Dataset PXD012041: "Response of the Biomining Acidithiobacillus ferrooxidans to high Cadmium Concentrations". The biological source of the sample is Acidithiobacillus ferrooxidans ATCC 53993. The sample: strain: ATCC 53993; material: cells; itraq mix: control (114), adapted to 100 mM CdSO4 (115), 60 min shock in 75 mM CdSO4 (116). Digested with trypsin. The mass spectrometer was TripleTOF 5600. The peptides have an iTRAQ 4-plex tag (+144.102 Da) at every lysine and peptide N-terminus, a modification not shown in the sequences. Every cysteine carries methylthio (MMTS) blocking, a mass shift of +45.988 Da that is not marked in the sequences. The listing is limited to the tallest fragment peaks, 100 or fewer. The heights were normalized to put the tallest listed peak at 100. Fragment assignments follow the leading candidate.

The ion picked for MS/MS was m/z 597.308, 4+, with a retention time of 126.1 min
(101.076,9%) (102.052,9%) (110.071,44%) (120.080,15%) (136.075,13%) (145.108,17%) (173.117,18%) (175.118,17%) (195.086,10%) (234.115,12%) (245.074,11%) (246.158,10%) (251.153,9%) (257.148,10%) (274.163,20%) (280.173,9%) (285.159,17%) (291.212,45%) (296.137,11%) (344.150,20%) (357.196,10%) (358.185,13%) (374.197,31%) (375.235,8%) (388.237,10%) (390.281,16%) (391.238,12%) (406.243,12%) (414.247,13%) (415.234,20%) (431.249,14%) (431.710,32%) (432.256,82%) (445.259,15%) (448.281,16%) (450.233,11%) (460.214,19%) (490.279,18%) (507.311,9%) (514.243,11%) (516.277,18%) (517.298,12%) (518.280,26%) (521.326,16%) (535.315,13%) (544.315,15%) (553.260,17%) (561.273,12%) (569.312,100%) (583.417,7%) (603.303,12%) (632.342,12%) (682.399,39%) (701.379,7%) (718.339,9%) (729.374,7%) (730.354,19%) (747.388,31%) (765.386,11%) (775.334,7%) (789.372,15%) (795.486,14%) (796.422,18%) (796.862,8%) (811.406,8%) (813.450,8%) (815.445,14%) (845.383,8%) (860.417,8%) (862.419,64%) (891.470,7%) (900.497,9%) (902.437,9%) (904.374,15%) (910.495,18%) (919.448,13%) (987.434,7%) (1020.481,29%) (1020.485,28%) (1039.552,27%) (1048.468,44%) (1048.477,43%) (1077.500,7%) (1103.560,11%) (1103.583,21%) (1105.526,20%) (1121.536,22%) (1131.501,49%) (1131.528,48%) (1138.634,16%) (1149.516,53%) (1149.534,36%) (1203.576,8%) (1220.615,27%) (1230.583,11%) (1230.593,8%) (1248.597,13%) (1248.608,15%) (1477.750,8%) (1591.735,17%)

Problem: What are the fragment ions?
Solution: 175.118: y1; 375.235: y3; 432.256: y4; 569.312: y5; 285.159: y5^2; 682.399: y6; 795.486: y7; 910.495: y8; 1039.552: y9; 1138.634: y10; 448.281: b2; 535.315: b3; 747.388: b5; 374.197: b5^2; 862.419: b6; 431.710: b6^2; 919.448: b7; 460.214: b7^2; 1048.477: b8; 1149.534: b9; 1248.597: b10; 1591.735: b13; 414.247: y4-H2O; 415.234: y4-NH3; 811.406: y15-H2O^2; 431.249: b2-NH3; 517.298: b3-H2O; 518.280: b3-NH3; 729.374: b5-H2O; 730.354: b5-NH3; 845.383: b6-NH3; 1131.528: b9-H2O; 1230.583: b10-H2O; 507.311: a3; 1020.485: a8; 1121.536: a9; 195.086: internal HG; 296.137: internal HGT; 110.071: H immonium; 120.080: F immonium; 145.108: cleaved tag

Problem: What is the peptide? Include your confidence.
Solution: {"FRSPDDGETVVEDLIHGTVR": 0.99}

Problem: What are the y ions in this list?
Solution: y1, y3, y4, y5, y6, y7, y8, y9 and y10.

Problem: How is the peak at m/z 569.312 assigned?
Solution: m/z 569.312 is identified as y5, representing the last 5 residues (HGTVR), charge 1+.

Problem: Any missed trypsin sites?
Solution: 1 left uncut: after R2.